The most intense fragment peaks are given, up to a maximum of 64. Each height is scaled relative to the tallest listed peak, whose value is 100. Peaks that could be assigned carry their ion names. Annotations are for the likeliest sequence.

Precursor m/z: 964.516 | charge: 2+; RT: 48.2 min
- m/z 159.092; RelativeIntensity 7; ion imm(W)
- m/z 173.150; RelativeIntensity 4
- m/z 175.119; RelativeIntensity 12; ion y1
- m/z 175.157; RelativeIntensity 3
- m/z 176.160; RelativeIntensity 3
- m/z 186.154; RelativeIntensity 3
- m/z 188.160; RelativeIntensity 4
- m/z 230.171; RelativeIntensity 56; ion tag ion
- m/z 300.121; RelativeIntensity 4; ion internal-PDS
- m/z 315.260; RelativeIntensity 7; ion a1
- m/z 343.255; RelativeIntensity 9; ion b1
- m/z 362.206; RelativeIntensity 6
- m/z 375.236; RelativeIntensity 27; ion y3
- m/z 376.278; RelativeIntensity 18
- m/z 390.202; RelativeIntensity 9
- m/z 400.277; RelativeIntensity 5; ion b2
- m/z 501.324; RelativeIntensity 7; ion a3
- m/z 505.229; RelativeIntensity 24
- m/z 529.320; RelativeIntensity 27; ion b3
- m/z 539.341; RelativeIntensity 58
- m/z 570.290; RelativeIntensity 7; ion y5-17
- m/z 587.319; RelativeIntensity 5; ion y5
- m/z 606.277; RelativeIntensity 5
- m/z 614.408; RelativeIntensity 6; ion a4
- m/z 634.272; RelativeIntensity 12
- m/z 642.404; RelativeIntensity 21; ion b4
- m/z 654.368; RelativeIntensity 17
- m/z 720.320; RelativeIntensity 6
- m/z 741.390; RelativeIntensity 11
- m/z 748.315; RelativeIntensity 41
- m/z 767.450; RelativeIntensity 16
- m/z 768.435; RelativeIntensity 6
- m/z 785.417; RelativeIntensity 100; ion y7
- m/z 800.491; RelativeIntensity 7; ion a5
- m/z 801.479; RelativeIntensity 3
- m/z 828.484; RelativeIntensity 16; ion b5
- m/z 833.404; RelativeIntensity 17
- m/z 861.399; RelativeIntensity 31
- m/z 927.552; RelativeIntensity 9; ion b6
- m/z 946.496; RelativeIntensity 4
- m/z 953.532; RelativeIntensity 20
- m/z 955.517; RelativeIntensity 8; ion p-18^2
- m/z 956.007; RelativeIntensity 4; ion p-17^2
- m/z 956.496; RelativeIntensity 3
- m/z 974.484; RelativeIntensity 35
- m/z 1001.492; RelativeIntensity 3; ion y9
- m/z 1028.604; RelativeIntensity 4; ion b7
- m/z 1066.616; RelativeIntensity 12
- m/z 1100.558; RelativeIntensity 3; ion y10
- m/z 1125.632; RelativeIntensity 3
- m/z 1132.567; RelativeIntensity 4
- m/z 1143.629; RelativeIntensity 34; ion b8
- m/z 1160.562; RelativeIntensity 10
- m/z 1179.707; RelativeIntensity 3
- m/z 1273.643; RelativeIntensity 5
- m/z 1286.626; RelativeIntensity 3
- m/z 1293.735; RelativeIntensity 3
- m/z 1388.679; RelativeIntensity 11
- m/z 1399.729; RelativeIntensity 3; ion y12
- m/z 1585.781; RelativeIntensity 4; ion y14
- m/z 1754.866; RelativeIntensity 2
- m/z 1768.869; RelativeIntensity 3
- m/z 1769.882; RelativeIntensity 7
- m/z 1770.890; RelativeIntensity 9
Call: (+229.16)-LGELWVTDPTPDSLR (0.90)
Theoretical neutral mass: 1927.0254 Da | Intensity explained: 48% | Cleavages seen: 11 of 14 | Taxon: Homo sapiens | Order not shown by the fragments: P9-T10, P11-D12, S13-L14

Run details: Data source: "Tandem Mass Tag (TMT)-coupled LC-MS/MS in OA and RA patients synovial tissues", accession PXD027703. The sample derives from Homo sapiens. Synovial tissue lysed in SDT buffer (SDS, Tris, DTT), trypsin digestion, TMT labelling, high pH reversed-phase fractionation into fractions, LC-MS/MS on Q Exactive. Sample details: run type: fraction series; material: synovial tissue; mixed groups: rheumatoid arthritis pools and osteoarthritis pools; extract: high pH reversed-phase peptide fraction. Proteolysis: trypsin. The peptide ions were fragmented by HCD; the mass spectrometer was Q Exactive.